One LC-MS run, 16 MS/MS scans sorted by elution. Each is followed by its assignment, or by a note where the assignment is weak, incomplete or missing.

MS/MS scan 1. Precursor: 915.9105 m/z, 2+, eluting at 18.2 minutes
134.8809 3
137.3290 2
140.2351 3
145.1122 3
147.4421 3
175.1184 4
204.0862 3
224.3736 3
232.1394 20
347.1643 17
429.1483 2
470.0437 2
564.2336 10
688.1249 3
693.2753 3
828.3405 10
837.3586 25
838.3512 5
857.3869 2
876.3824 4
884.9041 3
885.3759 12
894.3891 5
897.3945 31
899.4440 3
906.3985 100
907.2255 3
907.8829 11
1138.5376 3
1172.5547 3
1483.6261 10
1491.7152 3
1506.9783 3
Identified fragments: 175.12 y1 | 232.14 y2 | 347.16 y3 | 564.23 b4 | 693.28 b5 | 1483.63 b11 | 828.34 b13 2+ | 906.40 parent-H2O 2+
Top candidate: YERDEYENLRDDGR at M+1 (medium)
Precursor neutral mass: 1829.806 Da (M+1 peak)

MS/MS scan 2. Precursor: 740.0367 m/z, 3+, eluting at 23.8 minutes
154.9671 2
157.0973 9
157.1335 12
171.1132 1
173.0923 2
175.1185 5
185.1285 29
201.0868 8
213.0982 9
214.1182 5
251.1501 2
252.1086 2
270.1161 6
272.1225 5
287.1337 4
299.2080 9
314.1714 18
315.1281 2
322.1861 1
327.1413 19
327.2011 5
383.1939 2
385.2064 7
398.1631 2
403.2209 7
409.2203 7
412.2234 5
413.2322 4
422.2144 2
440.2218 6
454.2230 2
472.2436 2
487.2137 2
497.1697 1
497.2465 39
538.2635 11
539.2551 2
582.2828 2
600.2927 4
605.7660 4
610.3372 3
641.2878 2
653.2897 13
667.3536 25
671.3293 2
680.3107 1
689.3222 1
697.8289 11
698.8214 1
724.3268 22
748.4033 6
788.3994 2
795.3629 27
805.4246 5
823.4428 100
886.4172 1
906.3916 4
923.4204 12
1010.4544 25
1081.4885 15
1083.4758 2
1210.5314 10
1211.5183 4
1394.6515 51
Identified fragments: no assignments
Top candidate: none found
Precursor neutral mass: 2217.088 Da

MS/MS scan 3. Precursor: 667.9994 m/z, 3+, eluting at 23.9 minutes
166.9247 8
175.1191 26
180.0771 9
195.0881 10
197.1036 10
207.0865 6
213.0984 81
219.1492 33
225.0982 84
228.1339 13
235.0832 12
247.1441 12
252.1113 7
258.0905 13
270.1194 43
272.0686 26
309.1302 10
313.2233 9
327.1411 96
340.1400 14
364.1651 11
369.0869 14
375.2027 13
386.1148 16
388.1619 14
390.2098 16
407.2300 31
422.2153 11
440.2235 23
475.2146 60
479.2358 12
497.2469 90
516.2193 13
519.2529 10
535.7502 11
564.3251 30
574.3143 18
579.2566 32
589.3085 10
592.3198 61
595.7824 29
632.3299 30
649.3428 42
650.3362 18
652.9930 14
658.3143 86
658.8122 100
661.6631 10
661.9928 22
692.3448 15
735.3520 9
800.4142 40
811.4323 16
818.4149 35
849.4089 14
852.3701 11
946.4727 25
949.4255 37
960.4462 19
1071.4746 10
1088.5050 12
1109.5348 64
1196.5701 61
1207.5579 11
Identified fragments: 175.12 y1 | 811.43 y7 | 735.35 y13 2+ | 849.41 y15 2+ | 595.78 b10 2+ | 661.66 parent-H2O 3+ | 661.99 parent-NH3 3+
Top candidate: FRVEASNRDDTGTYTIR at M+1 (medium)
Precursor neutral mass: 2000.976 Da (M+1 peak)

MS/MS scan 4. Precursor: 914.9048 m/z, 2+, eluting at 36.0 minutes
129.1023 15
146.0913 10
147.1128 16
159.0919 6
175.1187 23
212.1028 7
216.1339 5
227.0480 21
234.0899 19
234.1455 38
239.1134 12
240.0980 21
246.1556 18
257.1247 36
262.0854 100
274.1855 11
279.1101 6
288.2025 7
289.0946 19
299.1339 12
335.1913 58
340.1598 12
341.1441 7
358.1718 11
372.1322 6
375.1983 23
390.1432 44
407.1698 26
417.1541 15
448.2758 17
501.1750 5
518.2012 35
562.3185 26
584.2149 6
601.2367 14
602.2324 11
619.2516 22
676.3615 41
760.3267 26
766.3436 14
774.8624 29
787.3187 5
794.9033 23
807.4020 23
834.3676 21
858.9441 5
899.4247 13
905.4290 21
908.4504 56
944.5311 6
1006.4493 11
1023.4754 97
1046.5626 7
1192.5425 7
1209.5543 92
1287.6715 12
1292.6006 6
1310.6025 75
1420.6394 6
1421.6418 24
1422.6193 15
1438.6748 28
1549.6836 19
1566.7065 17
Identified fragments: 147.11 y1 | 234.15 y2 | 335.19 y3 | 448.28 y4 | 562.32 y5 | 676.36 y6 | 807.40 y7 | 908.45 y8 | 1023.48 y9 | 1209.55 y10 | 1310.60 y11 | 1566.71 y13 | 262.09 b2 | 390.14 b3 | 518.20 b4 | 619.25 b5 | 129.10 y1-H2O | 216.13 y2-H2O | 1006.45 y9-NH3 | 1292.60 y11-H2O | 1420.64 y12-H2O | 1421.64 y12-NH3 | 1549.68 y13-NH3 | 774.86 y13-H2O 2+ | 372.13 b3-H2O | 501.18 b4-NH3 | 601.24 b5-H2O | 787.32 b6-H2O | 234.09 a2 | 257.12 int(QQ) | 289.09 int(C[Carbamidomethyl]Q) | 340.16 int(QQT-H2O) | 358.17 int(QQT) | 417.15 int(C[Carbamidomethyl]QQ) | 159.09 Imm-W
Top candidate: TC[Carbamidomethyl]QQTWDTMNNLTSK at M+1 (high)
Calculated monoisotopic mass: 1826.7927 Da; Precursor neutral mass: 1827.795 Da (M+1 peak)

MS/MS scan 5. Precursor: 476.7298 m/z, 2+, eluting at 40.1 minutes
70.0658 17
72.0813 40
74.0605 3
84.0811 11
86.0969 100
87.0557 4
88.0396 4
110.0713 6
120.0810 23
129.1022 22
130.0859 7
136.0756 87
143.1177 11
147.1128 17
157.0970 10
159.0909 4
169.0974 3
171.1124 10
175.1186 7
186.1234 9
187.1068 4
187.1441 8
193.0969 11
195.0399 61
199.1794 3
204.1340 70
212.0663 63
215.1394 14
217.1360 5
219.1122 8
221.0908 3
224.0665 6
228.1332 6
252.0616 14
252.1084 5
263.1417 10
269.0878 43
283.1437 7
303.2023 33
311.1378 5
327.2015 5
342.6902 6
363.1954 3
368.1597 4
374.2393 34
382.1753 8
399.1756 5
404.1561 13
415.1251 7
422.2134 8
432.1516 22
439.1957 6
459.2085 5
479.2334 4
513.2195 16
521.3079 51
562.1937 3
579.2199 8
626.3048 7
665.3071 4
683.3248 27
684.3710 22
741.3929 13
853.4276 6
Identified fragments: 147.11 y1 | 204.13 y2 | 303.20 y3 | 374.24 y4 | 521.31 y5 | 684.37 y6 | 342.69 y6 2+ | 741.39 y7 | 212.07 b2 | 269.09 b3 | 432.15 b4 | 579.22 b5 | 129.10 y1-H2O | 130.09 y1-NH3 | 186.12 y2-H2O | 187.11 y2-NH3 | 195.04 b2-NH3 | 252.06 b3-NH3 | 415.13 b4-NH3 | 562.19 b5-NH3 | 87.06 a1 | 404.16 a4 | 143.12 int(AV-CO) | 157.10 int(VG) | 171.11 int(AV) | 193.10 int(GY-CO) | 219.11 int(FA) | 221.09 int(GY) | 228.13 int(AVG) | 283.14 int(YF-CO) | 311.14 int(YF) | 368.16 int(GYF) | 382.18 int(YFA) | 439.20 int(GYFA) | 72.08 Imm-V | 84.08 Imm-K-NH3 | 120.08 Imm-F | 136.08 Imm-Y
Top candidate: NN[Ammonia-loss]GYFAVGK (very low) / N[Ammonia-loss]NGYFAVGK (very low)
These differ only in where the modification sits.
Precursor neutral mass: 951.445 Da

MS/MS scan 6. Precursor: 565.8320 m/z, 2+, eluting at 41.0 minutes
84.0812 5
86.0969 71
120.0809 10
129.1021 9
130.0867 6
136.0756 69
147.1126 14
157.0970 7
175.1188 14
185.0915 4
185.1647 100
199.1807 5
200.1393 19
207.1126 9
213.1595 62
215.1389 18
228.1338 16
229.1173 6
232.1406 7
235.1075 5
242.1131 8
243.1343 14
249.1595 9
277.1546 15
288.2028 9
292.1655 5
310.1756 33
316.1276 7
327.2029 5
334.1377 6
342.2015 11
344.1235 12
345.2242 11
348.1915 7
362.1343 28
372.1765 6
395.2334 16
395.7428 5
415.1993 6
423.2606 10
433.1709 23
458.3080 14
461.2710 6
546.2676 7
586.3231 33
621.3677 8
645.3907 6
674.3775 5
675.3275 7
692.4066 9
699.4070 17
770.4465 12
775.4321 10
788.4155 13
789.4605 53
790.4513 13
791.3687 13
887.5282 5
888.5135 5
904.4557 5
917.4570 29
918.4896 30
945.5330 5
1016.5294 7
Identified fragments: 147.11 y1 | 461.27 y4 | 645.39 y6 | 887.53 y8 | 243.13 b2 | 372.18 b3 | 129.10 y1-H2O | 130.09 y1-NH3 | 215.14 a2 | 84.08 Imm-K-NH3 | 86.10 Imm-L/I
Top candidate: LEEIALSNLK at M+1 (low)
Precursor neutral mass: 1129.649 Da (M+1 peak)

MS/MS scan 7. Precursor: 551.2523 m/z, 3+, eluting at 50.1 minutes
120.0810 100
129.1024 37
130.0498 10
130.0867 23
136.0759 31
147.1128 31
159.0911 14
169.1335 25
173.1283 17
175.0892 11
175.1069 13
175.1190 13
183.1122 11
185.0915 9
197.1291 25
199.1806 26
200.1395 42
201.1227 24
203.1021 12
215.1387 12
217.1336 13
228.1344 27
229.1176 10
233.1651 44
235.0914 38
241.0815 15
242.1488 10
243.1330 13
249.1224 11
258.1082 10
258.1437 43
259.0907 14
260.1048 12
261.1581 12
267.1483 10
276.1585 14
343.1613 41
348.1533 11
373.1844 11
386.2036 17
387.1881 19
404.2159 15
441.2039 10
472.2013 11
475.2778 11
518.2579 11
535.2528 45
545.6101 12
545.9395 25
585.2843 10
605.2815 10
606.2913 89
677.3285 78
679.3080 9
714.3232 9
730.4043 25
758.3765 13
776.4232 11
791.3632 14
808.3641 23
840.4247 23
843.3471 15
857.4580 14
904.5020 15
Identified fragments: 147.11 y1 | 276.16 y2 | 404.22 y3 | 535.25 y4 | 606.29 y5 | 677.33 y6 | 808.36 y7 | 228.13 b2 | 343.16 b3 | 585.28 b5 | 714.32 b6 | 129.10 y1-H2O | 130.09 y1-NH3 | 258.14 y2-H2O | 386.20 y3-H2O | 387.19 y3-NH3 | 200.14 a2 | 472.20 int(NDLE)
Top candidate: LNDLEEEMAAMQEK at M+1 (high)
Calculated monoisotopic mass: 1649.7277 Da; Precursor neutral mass: 1650.735 Da (M+1 peak)

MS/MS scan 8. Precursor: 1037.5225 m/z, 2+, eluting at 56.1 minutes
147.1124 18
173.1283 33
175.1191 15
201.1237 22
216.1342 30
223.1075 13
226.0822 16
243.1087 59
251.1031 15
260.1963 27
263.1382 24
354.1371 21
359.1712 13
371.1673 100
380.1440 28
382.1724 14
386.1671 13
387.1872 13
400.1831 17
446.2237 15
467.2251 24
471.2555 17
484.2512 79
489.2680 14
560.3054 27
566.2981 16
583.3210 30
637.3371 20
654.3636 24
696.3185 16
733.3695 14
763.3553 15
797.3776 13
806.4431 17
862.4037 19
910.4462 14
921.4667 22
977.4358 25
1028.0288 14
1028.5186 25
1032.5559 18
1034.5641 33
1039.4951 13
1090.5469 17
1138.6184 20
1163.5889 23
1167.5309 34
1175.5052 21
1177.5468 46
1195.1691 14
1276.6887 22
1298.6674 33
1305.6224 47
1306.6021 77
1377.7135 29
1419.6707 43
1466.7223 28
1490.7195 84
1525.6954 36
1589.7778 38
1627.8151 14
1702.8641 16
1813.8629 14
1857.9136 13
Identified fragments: 147.11 y1 | 260.20 y2 | 489.27 y4 | 560.31 y5 | 806.44 y7 | 921.47 y8 | 1034.56 y9 | 1163.59 y10 | 1276.69 y11 | 1377.71 y12 | 1627.82 y14 | 1857.91 y16 | 216.13 b2 | 446.22 b4 | 696.32 b6 | 797.38 b7 | 910.45 b8 | 1039.50 b9 | 1813.86 b16 | 471.26 y4-H2O | 1028.03 parent-H2O 2+ | 1028.52 parent-NH3 2+ | 380.14 int(ESY) | 400.18 int(VAND)
Top candidate: SKTESYTLEIDFVANDIK at M+1 (high)
Calculated monoisotopic mass: 2072.0314 Da; Precursor neutral mass: 2073.030 Da (M+1 peak)
Another precursor seems to contribute: NQQLVAIESLDENNNIMK (2+, m/z 1037.02): 243.11 b2 | 371.17 b3 | 484.25 b4 | 583.32 b5 | 733.37 y6 | 862.40 y7 | 977.44 y8 | 1177.55 y10 | 1306.60 y11 | 1419.67 y12 | 1490.72 y13 | 1589.78 y14 | 1702.86 y15

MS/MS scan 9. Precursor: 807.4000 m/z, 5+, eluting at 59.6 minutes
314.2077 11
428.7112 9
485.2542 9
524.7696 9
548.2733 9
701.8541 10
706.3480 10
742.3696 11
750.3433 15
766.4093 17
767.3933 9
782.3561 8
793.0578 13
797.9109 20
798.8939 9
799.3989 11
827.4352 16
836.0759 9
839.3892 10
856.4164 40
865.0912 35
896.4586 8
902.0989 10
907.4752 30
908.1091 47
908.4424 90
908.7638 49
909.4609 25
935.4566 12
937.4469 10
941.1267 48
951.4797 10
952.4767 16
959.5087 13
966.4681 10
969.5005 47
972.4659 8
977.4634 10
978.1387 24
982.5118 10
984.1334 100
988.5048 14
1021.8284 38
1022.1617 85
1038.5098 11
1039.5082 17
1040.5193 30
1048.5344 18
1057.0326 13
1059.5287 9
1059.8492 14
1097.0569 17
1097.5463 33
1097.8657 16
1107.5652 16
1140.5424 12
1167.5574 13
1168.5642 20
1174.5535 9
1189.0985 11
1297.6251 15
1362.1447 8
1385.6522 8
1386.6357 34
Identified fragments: 896.46 y16 2+ | 1297.63 y23 2+ | 1362.14 y24 2+ | 908.44 y24 3+ | 1022.16 y27 3+ | 1059.85 y28 3+ | 1097.87 y29 3+ | 1174.55 y31 3+ | 742.37 b8 | 856.42 b9 | 969.50 b10 | 1048.53 y19-H2O 2+ | 839.39 b9-NH3 | 951.48 b10-H2O | 952.48 b10-NH3
Top candidate: VAVGANTENLIEVESEYTHANHPRPDGFGEN[Ammonia-loss]DLTLLK (very low) / VAVGANTENLIEVESEYTHAN[Ammonia-loss]HPRPDGFGENDLTLLK (very low)
These differ only in where the modification sits.
Precursor neutral mass: 4031.964 Da

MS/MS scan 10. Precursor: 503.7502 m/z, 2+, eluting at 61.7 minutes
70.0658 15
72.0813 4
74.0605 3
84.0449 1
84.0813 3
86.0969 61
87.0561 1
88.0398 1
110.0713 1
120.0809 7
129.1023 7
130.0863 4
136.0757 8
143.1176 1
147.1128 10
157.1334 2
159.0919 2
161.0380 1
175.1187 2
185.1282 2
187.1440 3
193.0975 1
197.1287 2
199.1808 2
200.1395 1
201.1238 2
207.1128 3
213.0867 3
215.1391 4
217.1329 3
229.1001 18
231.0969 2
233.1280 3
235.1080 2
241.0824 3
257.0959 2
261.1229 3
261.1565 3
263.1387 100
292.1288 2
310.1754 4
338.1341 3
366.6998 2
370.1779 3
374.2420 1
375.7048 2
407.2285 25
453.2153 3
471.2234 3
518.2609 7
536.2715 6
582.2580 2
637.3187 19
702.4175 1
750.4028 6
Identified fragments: 147.11 y1 | 310.18 y2 | 407.23 y3 | 536.27 y4 | 637.32 y5 | 750.40 y6 | 375.70 y6 2+ | 257.10 b2 | 370.18 b3 | 471.22 b4 | 129.10 y1-H2O | 130.09 y1-NH3 | 518.26 y4-H2O | 366.70 y6-H2O 2+ | 453.22 b4-H2O | 582.26 b5-H2O | 229.10 a2 | 187.14 int(LT-CO) | 197.13 int(LT-H2O) | 213.09 int(TE-H2O) | 215.14 int(LT) | 231.10 int(TE) | 233.13 int(PY-CO) | 261.12 int(PY) | 70.07 Imm-P | 74.06 Imm-T | 84.04 Imm-E-H2O | 84.08 Imm-K-NH3 | 86.10 Imm-L/I | 136.08 Imm-Y
Top candidate: C[Pyro-carbamidomethyl]LLTEPYK (medium)
Precursor neutral mass: 1005.486 Da

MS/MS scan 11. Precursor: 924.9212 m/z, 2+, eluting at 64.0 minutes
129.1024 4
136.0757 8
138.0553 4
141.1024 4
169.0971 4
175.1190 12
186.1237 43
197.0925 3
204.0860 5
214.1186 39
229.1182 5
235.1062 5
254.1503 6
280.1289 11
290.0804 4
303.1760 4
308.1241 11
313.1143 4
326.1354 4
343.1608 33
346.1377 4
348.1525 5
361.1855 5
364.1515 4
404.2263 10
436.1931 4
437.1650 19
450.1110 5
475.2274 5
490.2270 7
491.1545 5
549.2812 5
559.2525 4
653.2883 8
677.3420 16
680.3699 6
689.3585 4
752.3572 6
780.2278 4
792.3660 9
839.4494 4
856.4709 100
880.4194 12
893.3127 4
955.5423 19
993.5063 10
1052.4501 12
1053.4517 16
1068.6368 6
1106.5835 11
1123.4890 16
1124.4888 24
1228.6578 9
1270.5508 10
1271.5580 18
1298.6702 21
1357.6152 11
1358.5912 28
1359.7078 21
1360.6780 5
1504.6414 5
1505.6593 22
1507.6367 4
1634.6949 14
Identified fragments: 175.12 y1 | 436.19 y3 | 549.28 y4 | 856.47 y7 | 955.54 y8 | 1228.66 y10 | 491.15 b4 | 780.23 b6 | 893.31 b7 | 839.45 y7-NH3 | 313.11 b3-H2O | 450.11 int(C[Carbamidomethyl]EC[Carbamidomethyl])
Top candidate: DSQC[Carbamidomethyl]EC[Carbamidomethyl]IVPPLLTC[Carbamidomethyl]R at M+1 (fairly high)
Calculated monoisotopic mass: 1846.8376 Da; Precursor neutral mass: 1847.828 Da (M+1 peak)

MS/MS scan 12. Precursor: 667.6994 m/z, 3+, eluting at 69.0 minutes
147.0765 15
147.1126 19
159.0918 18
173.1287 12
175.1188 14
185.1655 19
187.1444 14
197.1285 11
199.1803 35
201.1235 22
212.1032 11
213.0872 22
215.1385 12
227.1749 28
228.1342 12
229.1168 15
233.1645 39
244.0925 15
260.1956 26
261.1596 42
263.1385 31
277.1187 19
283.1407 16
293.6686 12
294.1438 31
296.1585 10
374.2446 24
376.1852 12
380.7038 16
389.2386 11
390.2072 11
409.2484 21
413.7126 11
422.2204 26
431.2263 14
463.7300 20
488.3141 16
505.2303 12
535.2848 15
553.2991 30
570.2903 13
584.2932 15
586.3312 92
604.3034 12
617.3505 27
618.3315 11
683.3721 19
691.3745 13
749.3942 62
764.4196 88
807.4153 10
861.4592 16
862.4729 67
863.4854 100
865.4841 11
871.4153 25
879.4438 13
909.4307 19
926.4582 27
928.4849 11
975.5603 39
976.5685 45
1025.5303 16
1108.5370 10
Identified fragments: 175.12 y1 | 586.33 y5 | 293.67 y5 2+ | 749.39 y6 | 862.47 y7 | 975.56 y8 | 570.29 b5 | 683.37 b6 | 926.46 b8 | 1025.53 b9 | 296.16 b3-NH3 | 909.43 b8-NH3 | 976.57 y8 M+1
Top candidate: QALQELNEVILYPNISR at M+1 (high)
Calculated monoisotopic mass: 1999.0738 Da; Precursor neutral mass: 2000.076 Da (M+1 peak)

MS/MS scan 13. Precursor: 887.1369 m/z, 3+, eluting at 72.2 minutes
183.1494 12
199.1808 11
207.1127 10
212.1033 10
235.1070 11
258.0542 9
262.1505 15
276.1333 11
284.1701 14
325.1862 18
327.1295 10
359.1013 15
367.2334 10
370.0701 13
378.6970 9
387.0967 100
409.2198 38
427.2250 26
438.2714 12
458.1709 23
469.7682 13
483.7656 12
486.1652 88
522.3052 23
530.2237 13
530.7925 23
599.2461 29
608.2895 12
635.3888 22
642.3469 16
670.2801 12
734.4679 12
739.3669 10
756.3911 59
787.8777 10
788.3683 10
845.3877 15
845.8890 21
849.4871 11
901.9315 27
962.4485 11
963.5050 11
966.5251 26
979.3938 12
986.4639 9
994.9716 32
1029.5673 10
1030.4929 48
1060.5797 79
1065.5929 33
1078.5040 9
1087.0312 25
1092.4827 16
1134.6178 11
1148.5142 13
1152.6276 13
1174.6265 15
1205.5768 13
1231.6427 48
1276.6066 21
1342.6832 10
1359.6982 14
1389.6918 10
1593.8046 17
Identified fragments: 262.15 y2 | 409.22 y3 | 522.31 y4 | 635.39 y5 | 849.49 y7 | 1060.58 y9 | 530.79 y9 2+ | 1174.63 y10 | 1231.64 y11 | 1359.70 y12 | 1593.80 y14 | 642.35 b6 | 756.39 b7 | 378.70 b7 2+ | 427.23 b8 2+ | 966.53 b9 | 483.77 b9 2+ | 1065.59 b10 | 1152.63 b11 | 1342.68 y12-NH3 | 325.19 b3-H2O | 739.37 b7-NH3 | 1134.62 b11-H2O | 207.11 int(SF-CO) | 212.10 int(NP) | 235.11 int(SF) | 276.13 int(FQ) | 327.13 int(PND)
Top candidate: KVDAEVNPLVSFQGNPNDVLIFSR at M+1 (high)
Calculated monoisotopic mass: 2657.3813 Da; Precursor neutral mass: 2658.389 Da (M+1 peak)

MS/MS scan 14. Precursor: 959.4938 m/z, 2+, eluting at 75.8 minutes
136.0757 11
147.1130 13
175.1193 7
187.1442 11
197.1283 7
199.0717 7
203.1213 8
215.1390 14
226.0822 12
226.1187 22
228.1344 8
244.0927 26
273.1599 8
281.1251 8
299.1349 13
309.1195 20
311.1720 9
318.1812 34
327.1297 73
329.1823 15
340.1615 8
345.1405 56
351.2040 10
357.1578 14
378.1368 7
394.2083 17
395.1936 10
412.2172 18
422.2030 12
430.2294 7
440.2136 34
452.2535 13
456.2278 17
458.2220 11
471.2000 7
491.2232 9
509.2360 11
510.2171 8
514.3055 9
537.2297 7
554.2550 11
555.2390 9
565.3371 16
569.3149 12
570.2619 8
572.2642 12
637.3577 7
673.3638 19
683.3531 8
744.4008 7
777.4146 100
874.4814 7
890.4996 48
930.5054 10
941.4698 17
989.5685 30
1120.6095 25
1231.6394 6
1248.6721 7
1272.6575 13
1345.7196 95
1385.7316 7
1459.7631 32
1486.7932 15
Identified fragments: 147.11 y1 | 351.20 y3 | 452.25 y4 | 565.34 y5 | 777.41 y7 | 890.50 y8 | 989.57 y9 | 1120.61 y10 | 1248.67 y11 | 1345.72 y12 | 673.36 y12 2+ | 1459.76 y13 | 244.09 b2 | 345.14 b3 | 458.22 b4 | 572.26 b5 | 1231.64 y11-NH3 | 226.08 b2-H2O | 327.13 b3-H2O | 440.21 b4-H2O | 554.26 b5-H2O | 555.24 b5-NH3 | 430.23 a4 | 187.14 int(TI-CO) | 197.13 int(TI-H2O) | 215.14 int(TI) | 226.12 int(PQ) | 228.13 int(IN) | 311.17 int(NTI-H2O) | 329.18 int(NTI) | 340.16 int(NPQ) | 357.16 int(PQM) | 456.23 int(PQMV) | 471.20 int(NPQM) | 569.31 int(PQMVL)
Top candidate: ENTINPQMVLPDLTGFK at M+1 (high)
Calculated monoisotopic mass: 1915.9713 Da; Precursor neutral mass: 1916.973 Da (M+1 peak)

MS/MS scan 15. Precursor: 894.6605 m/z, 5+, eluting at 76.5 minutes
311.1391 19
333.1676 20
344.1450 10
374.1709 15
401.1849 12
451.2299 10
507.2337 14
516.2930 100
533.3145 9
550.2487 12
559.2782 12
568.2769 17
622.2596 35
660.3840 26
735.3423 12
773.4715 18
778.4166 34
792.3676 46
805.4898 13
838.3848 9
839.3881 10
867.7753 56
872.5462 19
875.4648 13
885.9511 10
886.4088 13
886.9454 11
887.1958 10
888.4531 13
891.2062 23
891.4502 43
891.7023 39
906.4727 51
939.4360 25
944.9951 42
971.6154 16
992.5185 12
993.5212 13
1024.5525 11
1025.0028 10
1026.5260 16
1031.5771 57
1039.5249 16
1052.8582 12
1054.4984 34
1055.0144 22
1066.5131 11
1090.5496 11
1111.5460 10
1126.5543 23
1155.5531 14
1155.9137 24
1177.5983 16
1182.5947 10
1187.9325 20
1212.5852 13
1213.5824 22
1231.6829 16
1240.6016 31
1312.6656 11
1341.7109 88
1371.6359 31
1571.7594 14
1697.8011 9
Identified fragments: 507.23 y4 | 622.26 y5 | 735.34 y6 | 792.37 y7 | 939.44 y8 | 1697.80 y15 | 1187.93 y32 3+ | 374.17 b3 | 568.28 b5 | 778.42 b7 | 906.47 b8 | 1240.60 y22-H2O 2+ | 888.45 b8-H2O
Top candidate: FPEPPPLQPPVLGLHNVHFGWPGQKPLFANTDFGIDMNSR at M+2 (medium)
Precursor neutral mass: 4468.266 Da (M+2 peak)

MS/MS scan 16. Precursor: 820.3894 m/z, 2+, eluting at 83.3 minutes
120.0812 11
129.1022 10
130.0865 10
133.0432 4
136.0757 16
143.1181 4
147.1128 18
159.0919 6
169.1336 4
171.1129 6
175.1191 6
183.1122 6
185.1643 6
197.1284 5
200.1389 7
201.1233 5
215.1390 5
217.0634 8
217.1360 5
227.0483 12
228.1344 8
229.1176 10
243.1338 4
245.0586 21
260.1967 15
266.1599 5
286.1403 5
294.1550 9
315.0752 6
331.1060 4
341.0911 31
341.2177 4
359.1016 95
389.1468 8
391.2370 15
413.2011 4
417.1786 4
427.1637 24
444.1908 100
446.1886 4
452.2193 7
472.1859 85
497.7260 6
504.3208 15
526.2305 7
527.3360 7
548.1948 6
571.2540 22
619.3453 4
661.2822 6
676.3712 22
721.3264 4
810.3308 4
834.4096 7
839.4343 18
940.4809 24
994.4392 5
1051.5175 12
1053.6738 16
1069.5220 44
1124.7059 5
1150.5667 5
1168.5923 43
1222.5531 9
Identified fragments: 147.11 y1 | 260.20 y2 | 391.24 y3 | 504.32 y4 | 619.35 y5 | 676.37 y6 | 839.43 y7 | 940.48 y8 | 1069.52 y9 | 1168.59 y10 | 245.06 b2 | 359.10 b3 | 472.19 b4 | 571.25 b5 | 129.10 y1-H2O | 130.09 y1-NH3 | 1051.52 y9-H2O | 227.05 b2-H2O | 341.09 b3-H2O | 217.06 a2 | 331.11 a3 | 444.19 a4 | 200.14 int(NI-CO) | 201.12 int(VE-CO) | 228.13 int(NI) | 229.12 int(VE) | 286.14 int(GDL) | 417.18 int(GDLM) | 136.08 Imm-Y
Top candidate: C[Pyro-carbamidomethyl]TNIVETYGDLMIK (medium)
Precursor neutral mass: 1638.764 Da

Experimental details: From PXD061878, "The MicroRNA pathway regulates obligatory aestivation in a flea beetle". Organism(s): Psylliodes chrysocephalus. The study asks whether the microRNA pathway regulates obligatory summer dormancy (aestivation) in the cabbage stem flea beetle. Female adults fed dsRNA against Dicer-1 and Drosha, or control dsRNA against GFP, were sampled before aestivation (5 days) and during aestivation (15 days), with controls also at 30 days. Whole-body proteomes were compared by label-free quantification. Sample conditions: material: whole body, adult females (pool of 4). Digest: trypsin. Fragment spectra were generated by HCD and measured on Q Exactive.